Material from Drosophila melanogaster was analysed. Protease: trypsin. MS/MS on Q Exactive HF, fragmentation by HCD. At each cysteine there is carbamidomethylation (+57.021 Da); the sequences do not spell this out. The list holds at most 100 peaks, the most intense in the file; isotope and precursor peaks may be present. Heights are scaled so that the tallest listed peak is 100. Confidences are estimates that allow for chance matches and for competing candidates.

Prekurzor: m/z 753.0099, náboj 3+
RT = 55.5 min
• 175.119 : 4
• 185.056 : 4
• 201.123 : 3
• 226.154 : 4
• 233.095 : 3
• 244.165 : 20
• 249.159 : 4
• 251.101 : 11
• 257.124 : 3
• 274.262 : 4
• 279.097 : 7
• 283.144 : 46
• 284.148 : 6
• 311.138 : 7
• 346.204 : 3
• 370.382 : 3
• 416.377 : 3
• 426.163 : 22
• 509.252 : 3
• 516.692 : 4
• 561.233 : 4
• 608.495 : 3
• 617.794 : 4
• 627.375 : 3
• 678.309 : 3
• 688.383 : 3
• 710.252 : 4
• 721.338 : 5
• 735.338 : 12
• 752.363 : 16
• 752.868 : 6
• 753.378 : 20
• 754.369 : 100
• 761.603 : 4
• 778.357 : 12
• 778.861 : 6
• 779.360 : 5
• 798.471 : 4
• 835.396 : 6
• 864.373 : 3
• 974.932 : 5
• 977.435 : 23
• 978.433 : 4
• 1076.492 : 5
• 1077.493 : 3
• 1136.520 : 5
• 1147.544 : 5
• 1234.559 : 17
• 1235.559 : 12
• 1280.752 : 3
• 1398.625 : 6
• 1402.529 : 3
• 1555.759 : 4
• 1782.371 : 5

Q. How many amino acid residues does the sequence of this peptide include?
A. It contains 19 residues.

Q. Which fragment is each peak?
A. {"201.123": "internal LS", "226.154": "y2-H2O", "244.165": "y2", "251.101": "internal YS", "279.097": "internal DY", "283.144": "a2", "284.148": "a2 isotope", "311.138": "b2", "426.163": "b3", "617.794": "y11++", "678.309": "y5", "735.338": "y6", "778.357": "y14++", "778.861": "y14++ isotope", "779.360": "y14++ 2nd isotope", "977.435": "y8", "978.433": "y8 isotope", "1076.492": "y9", "1077.493": "y9 isotope", "1147.544": "y10", "1234.559": "y11", "1235.559": "y11 isotope"}

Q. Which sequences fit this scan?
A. YFDYLSAYSAVNQGHCHPK, very strong